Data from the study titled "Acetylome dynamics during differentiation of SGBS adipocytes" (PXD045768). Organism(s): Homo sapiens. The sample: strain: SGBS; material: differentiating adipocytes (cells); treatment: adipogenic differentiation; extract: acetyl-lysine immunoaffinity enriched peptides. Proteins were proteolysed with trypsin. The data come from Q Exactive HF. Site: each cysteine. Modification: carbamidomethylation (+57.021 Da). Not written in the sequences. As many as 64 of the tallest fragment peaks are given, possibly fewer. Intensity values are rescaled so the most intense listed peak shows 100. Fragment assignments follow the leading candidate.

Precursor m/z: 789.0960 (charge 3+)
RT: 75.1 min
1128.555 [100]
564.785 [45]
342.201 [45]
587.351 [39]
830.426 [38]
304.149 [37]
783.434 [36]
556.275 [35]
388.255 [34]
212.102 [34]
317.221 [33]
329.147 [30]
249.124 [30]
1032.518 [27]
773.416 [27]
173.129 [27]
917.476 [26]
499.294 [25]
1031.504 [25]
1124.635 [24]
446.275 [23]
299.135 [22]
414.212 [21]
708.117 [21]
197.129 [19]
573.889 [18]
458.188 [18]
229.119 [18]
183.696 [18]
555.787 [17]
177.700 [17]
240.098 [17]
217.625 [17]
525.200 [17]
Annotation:
y2 317.221
y3 388.255
y5 587.351
y7 773.416
y8 830.426
y9 917.476
y10 1031.504
y11 1128.555
y11^2 564.785
b9 783.434
b12 1124.635
y4-NH3 499.294
y11-H2O^2 555.787
y11-NH3^2 556.275
int. PN 212.102
int. LD 229.119
int. PNS 299.135
int. EAQ 329.147
int. LLD 342.201
Assignment: LVGQGASAVLLDLPNSGGEAQAK(ac)K (prob. 90%)
PTMs: acetylation on K23; Chemical formula: C102H173N29O35; Theoretical neutral mass: 2364.2649 Da; Error: +0.5 ppm; Backbone bonds with an ion: 10 of 23; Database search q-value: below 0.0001; From protein: 3-hydroxyacyl-CoA dehydrogenase type-2 (HSD17B10, Q99714); Organism: Homo sapiens; Stretches of unproven order: L1-V9, L10-D12, G18-E19, A20-Q21, K23-K24